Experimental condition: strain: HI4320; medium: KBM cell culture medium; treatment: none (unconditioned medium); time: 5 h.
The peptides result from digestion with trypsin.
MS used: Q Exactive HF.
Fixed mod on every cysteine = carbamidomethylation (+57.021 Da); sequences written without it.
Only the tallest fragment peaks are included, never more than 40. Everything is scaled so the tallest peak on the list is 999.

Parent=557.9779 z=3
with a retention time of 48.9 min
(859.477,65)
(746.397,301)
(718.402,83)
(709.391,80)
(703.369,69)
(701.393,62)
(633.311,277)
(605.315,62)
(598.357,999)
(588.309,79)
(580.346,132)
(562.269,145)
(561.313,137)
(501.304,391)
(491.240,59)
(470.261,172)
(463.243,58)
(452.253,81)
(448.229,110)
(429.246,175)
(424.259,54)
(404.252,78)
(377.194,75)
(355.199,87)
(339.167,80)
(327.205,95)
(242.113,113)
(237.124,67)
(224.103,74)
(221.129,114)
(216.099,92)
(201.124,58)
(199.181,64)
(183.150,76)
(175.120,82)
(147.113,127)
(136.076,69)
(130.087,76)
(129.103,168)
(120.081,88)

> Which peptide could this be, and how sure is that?
GGAPAHAALLSQPPGSLK [almost certain]

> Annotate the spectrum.
147.113: y1
404.252: y4
501.304: y5
598.357: y6
491.240: b6
562.269: b7
633.311: b8
746.397: b9
859.477: b10
129.103: y1-H2O
130.087: y1-NH3
580.346: y6-H2O
709.391: y7-NH3
355.199: y7-NH3 2+
463.243: a6
605.315: a8
718.402: a9
201.124: int(LS)
216.099: int(SQ)
224.103: int(PGS-H2O)
242.113: int(PGS)
339.167: int(PPGS)
377.194: int(APAH)
448.229: int(PAHAA)
452.253: int(PPGSL)
561.313: int(PAHAAL)

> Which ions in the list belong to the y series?
y1, y4, y5 and y6.

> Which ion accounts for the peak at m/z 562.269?
The peak at m/z 562.269 is the ion b7, which here means the first 7 residues (GGAPAHA), charge 1+.

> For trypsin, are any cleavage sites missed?
Count: 0.

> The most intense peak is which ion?
The ion at m/z 598.357 is y6, corresponding to the last 6 residues (PPGSLK), charge 1+.